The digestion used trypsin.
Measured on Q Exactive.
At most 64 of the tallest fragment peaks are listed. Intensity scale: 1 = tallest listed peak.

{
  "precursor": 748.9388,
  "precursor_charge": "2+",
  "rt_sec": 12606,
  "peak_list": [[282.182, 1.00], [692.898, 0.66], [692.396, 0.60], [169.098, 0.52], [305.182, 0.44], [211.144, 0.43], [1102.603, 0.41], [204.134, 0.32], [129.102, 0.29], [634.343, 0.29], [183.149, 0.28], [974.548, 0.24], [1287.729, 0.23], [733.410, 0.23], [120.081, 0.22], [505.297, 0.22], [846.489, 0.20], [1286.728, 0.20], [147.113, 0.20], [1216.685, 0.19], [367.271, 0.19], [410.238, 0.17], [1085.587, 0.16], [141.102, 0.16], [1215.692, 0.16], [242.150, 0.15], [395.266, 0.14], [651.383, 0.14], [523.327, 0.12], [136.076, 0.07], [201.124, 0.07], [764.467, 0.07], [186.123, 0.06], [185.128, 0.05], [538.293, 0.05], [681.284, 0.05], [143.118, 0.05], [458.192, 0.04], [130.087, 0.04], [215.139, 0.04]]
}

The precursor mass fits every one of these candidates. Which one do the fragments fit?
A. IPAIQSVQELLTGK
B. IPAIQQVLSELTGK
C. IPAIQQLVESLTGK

Choice C (IPAIQQLVESLTGK). Compare the matched b and y ions: 12 for A, 15 for B and 18 for C.

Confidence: firm, 99%
Interpreted peaks:
- 147.113: y1
- 204.134: y2
- 305.182: y3
- 505.297: y5
- 634.343: y6
- 733.410: y7
- 846.489: y8
- 974.548: y9
- 1102.603: y10
- 1215.692: y11
- 1286.728: y12
- 692.396: y13(2+)
- 211.144: b2
- 282.182: b3
- 395.266: b4
- 523.327: b5
- 651.383: b6
- 764.467: b7
- 129.102: y1-18
- 130.087: y1-17
- 186.123: y2-18
- 1085.587: y10-17
- 183.149: a2
- 367.271: a4
- 141.102: PA-28 internal
- 169.098: PA internal
- 185.128: AI internal
- 201.124: SL internal
- 215.139: LT internal
- 242.150: IQ internal
- 410.238: PAIQ internal
- 692.898: y13(2+) iso1
- 1216.685: y11 iso1
- 1287.729: y12 iso1